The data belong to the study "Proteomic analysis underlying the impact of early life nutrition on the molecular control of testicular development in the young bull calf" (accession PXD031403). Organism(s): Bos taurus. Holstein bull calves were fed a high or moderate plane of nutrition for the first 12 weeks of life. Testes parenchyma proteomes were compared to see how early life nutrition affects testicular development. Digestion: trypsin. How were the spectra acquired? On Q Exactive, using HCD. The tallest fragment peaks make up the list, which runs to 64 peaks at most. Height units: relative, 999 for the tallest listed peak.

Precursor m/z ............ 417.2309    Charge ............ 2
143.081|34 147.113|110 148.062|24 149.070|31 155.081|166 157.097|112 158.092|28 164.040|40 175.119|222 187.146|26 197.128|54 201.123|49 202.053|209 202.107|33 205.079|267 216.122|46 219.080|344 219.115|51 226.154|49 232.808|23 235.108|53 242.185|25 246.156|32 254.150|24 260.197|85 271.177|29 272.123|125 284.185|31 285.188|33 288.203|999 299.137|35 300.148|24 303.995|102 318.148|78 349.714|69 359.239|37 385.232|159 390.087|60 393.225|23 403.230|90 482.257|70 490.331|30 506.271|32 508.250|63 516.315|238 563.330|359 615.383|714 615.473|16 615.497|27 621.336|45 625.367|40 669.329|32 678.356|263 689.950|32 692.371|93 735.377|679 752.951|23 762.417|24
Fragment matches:
y1 +R	175.119
y2 +L	288.203
y3 +D	403.230
y4 +L	516.315
y5 +V	615.383
y6 +M(ox)	762.417
b2 +AM(ox)	219.080
b3 +V	318.148
y1-NH3	158.092
y2-NH3	271.177
b2-CH4SO	155.081
b3-CH4SO	254.150
precursor-CH4SO++	385.232
Peptide candidates: {"AM(ox)VLDLR": 0.99}
Molecular formula: C35H64N10O11S | Precursor mass error: -0.5 ppm | Protein match: Proteasome activator complex subunit 2 (PSME2, Q5E9G3) | Residues: 204-210 | Residues whose order the peaks leave open: none